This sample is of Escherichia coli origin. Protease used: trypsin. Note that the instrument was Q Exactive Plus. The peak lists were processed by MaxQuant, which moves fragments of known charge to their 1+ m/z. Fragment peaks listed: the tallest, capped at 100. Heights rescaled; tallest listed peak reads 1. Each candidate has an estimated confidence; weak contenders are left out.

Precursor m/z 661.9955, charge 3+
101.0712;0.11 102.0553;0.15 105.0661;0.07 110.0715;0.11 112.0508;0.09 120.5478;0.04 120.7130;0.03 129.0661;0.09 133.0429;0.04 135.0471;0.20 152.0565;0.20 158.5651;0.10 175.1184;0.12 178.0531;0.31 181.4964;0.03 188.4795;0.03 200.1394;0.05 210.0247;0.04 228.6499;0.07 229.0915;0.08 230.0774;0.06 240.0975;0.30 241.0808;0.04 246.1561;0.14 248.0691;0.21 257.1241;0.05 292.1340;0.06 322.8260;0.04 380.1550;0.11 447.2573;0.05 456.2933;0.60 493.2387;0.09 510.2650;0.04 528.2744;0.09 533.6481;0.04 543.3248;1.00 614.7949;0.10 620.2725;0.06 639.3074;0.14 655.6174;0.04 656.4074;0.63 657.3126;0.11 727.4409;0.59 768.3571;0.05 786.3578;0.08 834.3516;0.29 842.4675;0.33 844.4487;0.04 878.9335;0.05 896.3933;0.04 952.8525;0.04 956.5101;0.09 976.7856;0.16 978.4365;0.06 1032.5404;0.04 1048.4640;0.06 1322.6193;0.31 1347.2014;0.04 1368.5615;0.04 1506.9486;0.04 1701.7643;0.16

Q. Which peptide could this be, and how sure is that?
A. QQASLEEQNNDALSPAIR
ID confidence: secure

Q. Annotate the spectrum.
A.
* 101.0712 = a1
* 102.0553 = immonium E
* 175.1184 = y1
* 228.6499 = y4 2+
* 229.0915 = int. NN
* 230.0774 = int. ND
* 240.0975 = b2-NH3
* 257.1241 = b2
* 456.2933 = y4
* 510.2650 = b5-H2O
* 528.2744 = b5
* 543.3248 = y5
* 639.3074 = b6-H2O
* 656.4074 = y6
* 657.3126 = b6
* 727.4409 = y7
* 768.3571 = b7-H2O
* 786.3578 = b7
* 842.4675 = y8
* 896.3933 = b8-H2O
* 956.5101 = y9

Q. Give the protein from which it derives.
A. Dihydrolipoyllysine-residue succinyltransferase component of 2-oxoglutarate dehydrogenase complex (sucB, P0AFG7), residues 102 to 119.